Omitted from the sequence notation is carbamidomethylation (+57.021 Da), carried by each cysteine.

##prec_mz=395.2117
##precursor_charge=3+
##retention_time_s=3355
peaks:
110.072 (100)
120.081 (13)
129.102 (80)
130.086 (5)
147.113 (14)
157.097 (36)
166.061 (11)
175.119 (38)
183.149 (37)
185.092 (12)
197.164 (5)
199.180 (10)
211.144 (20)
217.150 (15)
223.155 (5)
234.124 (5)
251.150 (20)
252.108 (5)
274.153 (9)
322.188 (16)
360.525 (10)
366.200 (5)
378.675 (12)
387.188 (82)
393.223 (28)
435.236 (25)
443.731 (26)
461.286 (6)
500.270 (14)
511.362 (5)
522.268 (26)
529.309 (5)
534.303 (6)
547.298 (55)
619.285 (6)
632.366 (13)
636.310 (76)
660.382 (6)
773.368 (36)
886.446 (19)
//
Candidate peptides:
1. SPILHNEAFR (confidence 99%)
Modified residues: none
Intensity explained: 70%
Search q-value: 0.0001
Measured neutral mass: 1182.613 Da
Order taken from the database: none
Ion assignments: H immonium at 110.072 | F immonium at 120.081 | a2 at 157.097 | y1 at 175.119 | internal PI-CO at 183.149 | b2 at 185.092 | internal PI at 211.144 | internal LH-CO at 223.155 | internal LH at 251.150 | internal HN at 252.108 | y2 at 322.188 | y9^3+ at 366.200 | y6-NH3^2+ at 378.675 | y6^2+ at 387.188 | y3 at 393.223 | y7^2+ at 443.731 | internal PILH at 461.286 | y8^2+ at 500.270 | y4 at 522.268 | y5-NH3 at 619.285 | y5 at 636.310 | y6 at 773.368 | y7 at 886.446

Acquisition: Enzyme: trypsin. The measurements were made on Q Exactive.